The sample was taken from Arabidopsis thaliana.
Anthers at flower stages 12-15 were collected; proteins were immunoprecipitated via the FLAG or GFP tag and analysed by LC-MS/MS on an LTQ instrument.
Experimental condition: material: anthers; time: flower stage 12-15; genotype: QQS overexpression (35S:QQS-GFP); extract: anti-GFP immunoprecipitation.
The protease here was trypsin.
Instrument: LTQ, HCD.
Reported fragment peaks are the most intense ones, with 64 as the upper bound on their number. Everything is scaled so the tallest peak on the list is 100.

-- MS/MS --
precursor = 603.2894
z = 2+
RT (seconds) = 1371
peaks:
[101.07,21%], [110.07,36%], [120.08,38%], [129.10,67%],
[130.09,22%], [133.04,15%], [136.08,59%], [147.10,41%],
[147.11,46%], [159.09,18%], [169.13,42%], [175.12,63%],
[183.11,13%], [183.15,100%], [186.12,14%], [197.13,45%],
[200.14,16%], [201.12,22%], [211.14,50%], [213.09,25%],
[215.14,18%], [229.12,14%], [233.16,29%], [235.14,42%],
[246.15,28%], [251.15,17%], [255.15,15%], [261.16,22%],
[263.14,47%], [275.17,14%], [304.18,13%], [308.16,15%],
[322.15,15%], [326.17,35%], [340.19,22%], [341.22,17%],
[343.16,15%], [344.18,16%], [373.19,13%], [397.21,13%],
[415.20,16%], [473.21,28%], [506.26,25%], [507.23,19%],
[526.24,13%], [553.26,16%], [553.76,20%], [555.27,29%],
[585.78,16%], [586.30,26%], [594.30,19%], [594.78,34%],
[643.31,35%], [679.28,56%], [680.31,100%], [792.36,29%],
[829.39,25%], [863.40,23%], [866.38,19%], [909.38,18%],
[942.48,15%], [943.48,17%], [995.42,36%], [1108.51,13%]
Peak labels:
175.12	y1 +R
680.31	y5
866.38	y7 +AD
995.42	y8 +E
1108.51	y9 +L
211.14	b2 +PL
340.19	b3 +E
183.15	a2
120.08	imm F
133.04	imm C(cam)
Plausible peptides:
  PLEADPTFC[Carbamidomethyl]R	probable, 90%
Chemical formula: C52H80N14O17S
Theoretical neutral mass: 1204.5547 Da
Error: +7.9 ppm
Share of listed intensity explained: 25%
Bonds covered: 5 of 9
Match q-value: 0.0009
Neutral mass: 1204.564 Da
Stretches of unproven order: A4-D5, P6-C9